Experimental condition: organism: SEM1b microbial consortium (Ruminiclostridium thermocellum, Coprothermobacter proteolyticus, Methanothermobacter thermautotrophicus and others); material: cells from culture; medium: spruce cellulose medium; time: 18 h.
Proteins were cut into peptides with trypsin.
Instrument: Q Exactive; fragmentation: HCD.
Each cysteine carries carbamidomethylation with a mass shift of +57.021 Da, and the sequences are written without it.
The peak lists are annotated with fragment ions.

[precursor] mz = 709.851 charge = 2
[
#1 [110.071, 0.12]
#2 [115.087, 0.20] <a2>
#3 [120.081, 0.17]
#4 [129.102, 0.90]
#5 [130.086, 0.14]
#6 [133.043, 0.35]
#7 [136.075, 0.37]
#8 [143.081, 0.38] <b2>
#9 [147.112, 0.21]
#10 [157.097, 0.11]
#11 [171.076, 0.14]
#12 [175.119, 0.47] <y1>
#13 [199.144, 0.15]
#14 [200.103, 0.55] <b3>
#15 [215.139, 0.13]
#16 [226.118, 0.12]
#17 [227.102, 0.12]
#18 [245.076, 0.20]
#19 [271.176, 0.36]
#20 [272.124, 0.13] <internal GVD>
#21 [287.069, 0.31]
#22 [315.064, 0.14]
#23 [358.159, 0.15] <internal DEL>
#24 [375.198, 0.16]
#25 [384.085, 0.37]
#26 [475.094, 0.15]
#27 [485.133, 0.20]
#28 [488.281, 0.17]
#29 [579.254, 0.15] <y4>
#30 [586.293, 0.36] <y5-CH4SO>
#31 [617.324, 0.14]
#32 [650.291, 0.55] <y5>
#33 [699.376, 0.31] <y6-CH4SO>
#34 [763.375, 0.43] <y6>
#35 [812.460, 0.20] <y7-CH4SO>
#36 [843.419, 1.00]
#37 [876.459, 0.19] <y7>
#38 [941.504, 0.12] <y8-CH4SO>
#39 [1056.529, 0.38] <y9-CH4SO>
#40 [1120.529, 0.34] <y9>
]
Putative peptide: AAGVDELIAEM[+15.9949]QR - very strong
Monoisotopic mass: 1417.6871 Da
Matched intensity: 44%
Backbone bonds with an ion: 8 of 12
Protein: Extracellular solute-binding protein family 1 (Cst_c26520, L7VS50)
Position in protein: 485-497
Species: Thermoclostridium stercorarium
Measured neutral mass: 1417.687 Da